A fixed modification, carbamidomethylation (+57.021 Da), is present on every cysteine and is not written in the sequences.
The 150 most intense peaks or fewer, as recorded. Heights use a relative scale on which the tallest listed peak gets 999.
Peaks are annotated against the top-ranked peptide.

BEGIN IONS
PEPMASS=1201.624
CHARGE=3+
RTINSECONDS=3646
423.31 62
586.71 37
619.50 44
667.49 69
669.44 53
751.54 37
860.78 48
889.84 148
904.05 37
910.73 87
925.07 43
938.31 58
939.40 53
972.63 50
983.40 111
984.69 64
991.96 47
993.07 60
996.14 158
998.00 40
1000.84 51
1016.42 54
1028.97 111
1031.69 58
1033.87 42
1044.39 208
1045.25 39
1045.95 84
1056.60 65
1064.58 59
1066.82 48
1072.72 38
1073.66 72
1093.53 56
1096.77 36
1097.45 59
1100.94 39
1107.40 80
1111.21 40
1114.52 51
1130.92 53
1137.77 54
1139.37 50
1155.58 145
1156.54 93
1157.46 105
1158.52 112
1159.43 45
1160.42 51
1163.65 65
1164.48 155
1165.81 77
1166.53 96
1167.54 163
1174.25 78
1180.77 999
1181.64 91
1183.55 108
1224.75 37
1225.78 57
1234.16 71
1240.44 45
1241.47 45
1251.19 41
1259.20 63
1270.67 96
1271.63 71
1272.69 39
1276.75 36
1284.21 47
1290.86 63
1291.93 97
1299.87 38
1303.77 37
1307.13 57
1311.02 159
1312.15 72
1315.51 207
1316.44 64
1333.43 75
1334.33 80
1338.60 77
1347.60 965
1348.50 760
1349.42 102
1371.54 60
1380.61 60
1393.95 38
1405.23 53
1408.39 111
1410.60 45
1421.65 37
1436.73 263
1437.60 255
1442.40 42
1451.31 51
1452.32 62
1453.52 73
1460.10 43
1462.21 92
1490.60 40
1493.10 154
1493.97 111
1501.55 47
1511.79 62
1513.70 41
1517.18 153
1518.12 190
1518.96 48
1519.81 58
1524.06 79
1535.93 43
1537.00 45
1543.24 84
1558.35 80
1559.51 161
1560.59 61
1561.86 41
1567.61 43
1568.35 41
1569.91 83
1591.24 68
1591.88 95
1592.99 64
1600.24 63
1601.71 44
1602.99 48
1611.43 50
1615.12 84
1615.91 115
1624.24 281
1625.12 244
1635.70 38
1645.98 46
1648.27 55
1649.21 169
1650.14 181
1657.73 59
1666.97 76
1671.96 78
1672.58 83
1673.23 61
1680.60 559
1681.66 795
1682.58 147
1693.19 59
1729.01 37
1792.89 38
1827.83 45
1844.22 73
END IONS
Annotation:
910.73	y8
1137.77	y11 +GGI
889.84	y16++
1044.39	y19++ +PLV
1167.54	y21++ +M(ox)V
1311.02	y24++ +GDD
1436.73	y27++ +GGH
1493.10	y28++ +L
1615.91	y30++ +FV
983.40	b10
1155.58	b12 +GD
1270.67	b13 +D
1347.60	b26++
1517.18	b29++ +PLE
1624.24	b31++ +TL
1680.60	b32++ +I
1156.54	b12 13C
1271.63	b13 13C
Candidates:
1) DVTGFVLGGHGDDM(ox)VPLVRYSYAGGIPLETLIPK (prob. 0.99)
Mods: oxidation on M14; Molecular formula: C164H256N40O49S; Calculated mass: 3601.8491 Da; Share of listed intensity explained: 25%; Source protein: Malate dehydrogenase (mdh, P49814); Organism: Bacillus subtilis

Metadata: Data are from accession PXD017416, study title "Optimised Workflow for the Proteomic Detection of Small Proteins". Biological source: Bacillus subtilis subsp. subtilis str. 168. Sample details: strain: 168 trp+; material: cells (intracellular proteins); extract: Lys-C digest; method: LTQ Orbitrap Elite, CID. Method used for fragmentation: CID. Fragment m/z values are accurate only to about 0.5.